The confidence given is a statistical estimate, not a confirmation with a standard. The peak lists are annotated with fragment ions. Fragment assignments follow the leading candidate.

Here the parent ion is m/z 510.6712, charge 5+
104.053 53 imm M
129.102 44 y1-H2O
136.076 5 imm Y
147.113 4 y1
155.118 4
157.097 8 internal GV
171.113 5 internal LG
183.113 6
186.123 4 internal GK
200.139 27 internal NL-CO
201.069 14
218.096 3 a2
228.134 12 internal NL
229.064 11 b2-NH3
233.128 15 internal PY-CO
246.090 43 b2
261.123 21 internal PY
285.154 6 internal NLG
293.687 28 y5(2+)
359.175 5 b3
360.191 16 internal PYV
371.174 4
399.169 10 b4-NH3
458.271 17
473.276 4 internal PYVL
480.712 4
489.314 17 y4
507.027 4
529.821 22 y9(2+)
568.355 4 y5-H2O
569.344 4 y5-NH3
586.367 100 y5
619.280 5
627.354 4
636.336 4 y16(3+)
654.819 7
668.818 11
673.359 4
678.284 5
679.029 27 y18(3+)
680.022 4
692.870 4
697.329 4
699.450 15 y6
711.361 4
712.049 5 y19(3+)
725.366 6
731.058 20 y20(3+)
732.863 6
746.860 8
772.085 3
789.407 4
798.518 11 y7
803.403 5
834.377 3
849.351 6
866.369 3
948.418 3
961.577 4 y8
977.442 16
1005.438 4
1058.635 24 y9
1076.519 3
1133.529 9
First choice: MNLGVGAYRDDNGKPYVLPSVRK
Certainty: 99%
Mods: none | Chemical formula: C112H181N33O33S | Calculated mass: 2548.3220 Da | Precursor error: -0.9 ppm | Neutral mass: 2548.320 Da | Residues the ladder does not order: M1-N2, G6-A7, Y8-K14, S20-R22

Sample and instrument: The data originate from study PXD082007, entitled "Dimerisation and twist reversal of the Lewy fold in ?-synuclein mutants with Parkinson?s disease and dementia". Organism of origin: Homo sapiens. Conditions of this sample: material: brain; extract: sarkosyl-insoluble fraction; method: label-free LC-MS/MS, Q Exactive Plus. The proteins underwent trypsin digestion. Peptides were fragmented with HCD.